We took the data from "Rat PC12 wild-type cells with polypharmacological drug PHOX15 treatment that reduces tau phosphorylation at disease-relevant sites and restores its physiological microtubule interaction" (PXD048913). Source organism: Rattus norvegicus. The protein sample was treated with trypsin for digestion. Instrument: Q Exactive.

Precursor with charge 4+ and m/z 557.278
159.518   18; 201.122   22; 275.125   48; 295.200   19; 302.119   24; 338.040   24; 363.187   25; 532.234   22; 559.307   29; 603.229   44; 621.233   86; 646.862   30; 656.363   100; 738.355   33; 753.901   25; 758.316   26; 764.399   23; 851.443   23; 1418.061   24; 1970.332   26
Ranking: {"HHSDGSVSQSGHLQLPPVTDK": 0.90}
Monoisotopic mass: 2225.0825 Da
Precursor neutral mass: 2225.083 Da
Peak identities:
| m/z | ion |
|---|---|
| 201.12 | int VT |
| 275.13 | b2 |
| 302.12 | b6-H2O++ |
| 363.19 | y3 |
| 559.31 | y5 |
| 603.23 | b6-H2O |
| 621.23 | b6 |
| 656.36 | y6 |
| 753.90 | y14++ |